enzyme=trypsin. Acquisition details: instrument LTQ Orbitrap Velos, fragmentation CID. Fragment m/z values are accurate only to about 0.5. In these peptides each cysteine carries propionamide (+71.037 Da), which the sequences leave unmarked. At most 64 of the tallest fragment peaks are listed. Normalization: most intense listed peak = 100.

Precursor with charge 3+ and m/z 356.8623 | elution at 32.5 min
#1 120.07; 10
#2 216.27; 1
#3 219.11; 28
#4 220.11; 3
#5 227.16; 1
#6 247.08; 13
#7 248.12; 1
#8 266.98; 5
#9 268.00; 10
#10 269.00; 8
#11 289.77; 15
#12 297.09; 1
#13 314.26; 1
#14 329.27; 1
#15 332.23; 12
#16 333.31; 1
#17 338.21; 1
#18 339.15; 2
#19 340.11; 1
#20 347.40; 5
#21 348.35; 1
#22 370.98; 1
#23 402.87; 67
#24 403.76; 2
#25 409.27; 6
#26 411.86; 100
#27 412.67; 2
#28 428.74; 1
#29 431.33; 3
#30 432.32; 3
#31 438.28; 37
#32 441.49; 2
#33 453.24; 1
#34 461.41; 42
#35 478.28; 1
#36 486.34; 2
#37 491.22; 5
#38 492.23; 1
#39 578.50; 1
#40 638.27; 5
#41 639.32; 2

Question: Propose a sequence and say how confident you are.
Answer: FVEDFVGKK [very high, 99%]

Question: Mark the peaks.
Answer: 332.23 -> y3, 431.33 -> y4, 289.77 -> y5^2, 347.40 -> y6^2, 411.86 -> y7^2, 461.41 -> y8^2, 247.08 -> b2, 491.22 -> b4, 638.27 -> b5, 402.87 -> y7-H2O^2, 219.11 -> a2, 120.07 -> Imm-F, 492.23 -> b4 13C, 639.32 -> b5 13C